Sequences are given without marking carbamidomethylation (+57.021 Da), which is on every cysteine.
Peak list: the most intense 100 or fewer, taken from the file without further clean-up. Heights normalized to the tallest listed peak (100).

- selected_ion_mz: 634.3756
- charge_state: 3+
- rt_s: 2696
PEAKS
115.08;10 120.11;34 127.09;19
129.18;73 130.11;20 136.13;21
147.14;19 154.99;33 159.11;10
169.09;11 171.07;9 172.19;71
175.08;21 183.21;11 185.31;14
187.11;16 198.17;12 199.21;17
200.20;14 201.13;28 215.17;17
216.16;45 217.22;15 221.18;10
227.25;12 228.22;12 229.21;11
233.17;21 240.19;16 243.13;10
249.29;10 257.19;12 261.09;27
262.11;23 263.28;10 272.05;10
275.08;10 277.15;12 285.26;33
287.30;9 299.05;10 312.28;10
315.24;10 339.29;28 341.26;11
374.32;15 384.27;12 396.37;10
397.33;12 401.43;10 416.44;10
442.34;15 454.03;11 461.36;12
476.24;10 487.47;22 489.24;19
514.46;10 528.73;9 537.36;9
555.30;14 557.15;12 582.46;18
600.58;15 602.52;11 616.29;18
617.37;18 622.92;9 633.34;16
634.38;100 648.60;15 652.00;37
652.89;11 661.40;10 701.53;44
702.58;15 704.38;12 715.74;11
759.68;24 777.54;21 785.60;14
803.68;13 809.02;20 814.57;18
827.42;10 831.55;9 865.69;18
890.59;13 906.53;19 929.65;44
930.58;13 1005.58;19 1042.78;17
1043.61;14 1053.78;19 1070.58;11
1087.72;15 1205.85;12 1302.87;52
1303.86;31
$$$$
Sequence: GNLVSKPYIDITLNLIK
Chance of being right: 99%
Also possible: none found
PTMs: none
Monoisotopic mass: 1900.1033 Da
Explained intensity: 35%
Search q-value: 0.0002
Source protein: 3-phosphoshikimate 1-carboxyvinyltransferase (aroA, P57396)
Location: 194-210
Fragment matches: y1 147.14 | y4 487.47 | y5 600.58 | y6 701.53 | y7 814.57 | y8 929.65 | y9 1042.78 | y10 1205.85 | y11 1302.87 | y11^2 652.00 | y13^2 759.68 | y14^2 809.02 | y15^2 865.69 | b2 172.19 | b3 285.26 | b4 384.27 | b10 1087.72 | y1-18 129.18 | b6-17 or y5-18 582.46 | imm(Y) 136.13 | y6 isotope 702.58 | y8 isotope 930.58 | y9 isotope 1043.61 | y11 isotope 1303.86

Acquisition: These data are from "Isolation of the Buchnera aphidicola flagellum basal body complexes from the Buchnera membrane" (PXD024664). The sample derives from Buchnera aphidicola str. APS (Acyrthosiphon pisum). Conditions of this sample: strain: APS (symbiont of Acyrthosiphon pisum); material: Buchnera cells isolated from pea aphids; host: Acyrthosiphon pisum line LSR1, 4th instar. enzyme=trypsin. Measured on Orbitrap Fusion. Fragment tolerance: 0.5 m/z.